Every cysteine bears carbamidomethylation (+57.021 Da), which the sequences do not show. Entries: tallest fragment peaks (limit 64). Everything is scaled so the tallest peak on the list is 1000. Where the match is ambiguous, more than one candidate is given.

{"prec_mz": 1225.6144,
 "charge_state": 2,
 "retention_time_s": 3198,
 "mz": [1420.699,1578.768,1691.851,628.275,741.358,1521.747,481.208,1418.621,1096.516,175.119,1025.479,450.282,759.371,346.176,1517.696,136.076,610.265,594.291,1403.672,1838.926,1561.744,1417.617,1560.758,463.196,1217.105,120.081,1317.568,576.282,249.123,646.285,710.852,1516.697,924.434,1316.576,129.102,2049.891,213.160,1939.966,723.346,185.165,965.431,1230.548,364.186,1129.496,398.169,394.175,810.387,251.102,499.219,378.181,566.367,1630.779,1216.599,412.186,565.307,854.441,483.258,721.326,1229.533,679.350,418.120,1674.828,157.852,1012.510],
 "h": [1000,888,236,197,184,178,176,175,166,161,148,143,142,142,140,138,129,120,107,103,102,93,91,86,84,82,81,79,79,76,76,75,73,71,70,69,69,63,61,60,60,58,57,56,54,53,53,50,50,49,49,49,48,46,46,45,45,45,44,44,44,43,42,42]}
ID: ISYFTFIGTPVQATNMNDFKR (99%)
Error: +1.7 ppm | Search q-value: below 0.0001 | Protein: Thioredoxin-like protein 1 (TXNL1, O43396) | Residues: 260-280
Assigned peaks: 1420.699 [y12+]; 1578.768 [y14+]; 1691.851 [y15+]; 741.358 [b6-H2O+]; 1521.747 [y13+]; 1096.516 [y9+]; 175.119 [y1+]; 1025.479 [y8+]; 450.282 [y3+]; 759.371 [b6+]; 346.176 [b3-H2O+]; 136.076 [immonium Y]; 594.291 [b5-H2O+]; 1403.672 [y12-NH3+]; 1838.926 [y16+]; 1561.744 [y14-NH3+]; 1560.758 [y14-H2O+]; 1217.105 [precursor-NH3++]; 120.081 [immonium F]; 249.123 [int(FT)]; 710.852 [y12++]; 924.434 [y7+]; 1939.966 [y17+]; 364.186 [b3+]; 398.169 [int(SYF)]; 394.175 [int(YFT-H2O)]; 810.387 [y6+]; 251.102 [int(SY)]; 499.219 [int(SYFT)]; 1216.599 [precursor-H2O++]; 412.186 [int(YFT)]; 565.307 [y4+]; 854.441 [b7-H2O+]; 679.350 [y5+]; 1674.828 [y15-NH3+]; 1012.510 [b9-H2O+]

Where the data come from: Sample species: Homo sapiens. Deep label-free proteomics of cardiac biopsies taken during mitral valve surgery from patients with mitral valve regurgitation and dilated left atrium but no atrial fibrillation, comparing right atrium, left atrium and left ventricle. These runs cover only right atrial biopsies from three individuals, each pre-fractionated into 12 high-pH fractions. Experimental condition: material: right atrium biopsy; clinical group: mitral valve regurgitation; fraction: 6. Digestion: trypsin. Acquired on Q Exactive with HCD.